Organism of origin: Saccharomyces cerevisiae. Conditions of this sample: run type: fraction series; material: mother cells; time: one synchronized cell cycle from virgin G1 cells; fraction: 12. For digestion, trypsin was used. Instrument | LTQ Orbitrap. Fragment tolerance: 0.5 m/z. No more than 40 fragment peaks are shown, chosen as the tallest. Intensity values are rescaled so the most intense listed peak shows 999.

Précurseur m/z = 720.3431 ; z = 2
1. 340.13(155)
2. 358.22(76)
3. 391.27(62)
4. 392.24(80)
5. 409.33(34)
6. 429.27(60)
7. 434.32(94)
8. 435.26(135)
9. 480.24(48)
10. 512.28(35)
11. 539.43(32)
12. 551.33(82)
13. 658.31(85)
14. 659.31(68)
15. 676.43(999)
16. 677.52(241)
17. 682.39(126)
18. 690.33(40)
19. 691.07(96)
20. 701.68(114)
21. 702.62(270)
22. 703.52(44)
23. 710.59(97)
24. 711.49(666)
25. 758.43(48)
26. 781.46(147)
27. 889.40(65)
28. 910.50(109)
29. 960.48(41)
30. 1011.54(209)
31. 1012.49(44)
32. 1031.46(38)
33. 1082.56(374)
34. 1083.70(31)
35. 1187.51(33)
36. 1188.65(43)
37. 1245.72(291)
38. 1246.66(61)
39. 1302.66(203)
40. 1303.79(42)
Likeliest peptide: HGYATEVMAASFR - near certain
PTMs: none
Formula: C63H94N18O19S
Cleavages seen: 10 of 12
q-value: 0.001
Source protein: Transaldolase NQM1 (NQM1, P53228)
Stretches of unproven order: S11-R13
Fragment matches: b3-H2O = 340.13; b3 = 358.22; y3-NH3 = 392.24; y3 = 409.33; b4 = 429.27; y4 = 480.24; b5-H2O = 512.28; y5 = 551.33; b6 = 659.31; y6 = 682.39; precursor-H2O++ = 711.49; b7 = 758.43; y7 = 781.46; b8 = 889.40; y8 = 910.50; b9 = 960.48; y9 = 1011.54; y9 isotope = 1012.49; b10 = 1031.46; y10 = 1082.56; y10 isotope = 1083.70; y11 = 1245.72; y11 isotope = 1246.66; y12 = 1302.66; y12 isotope = 1303.79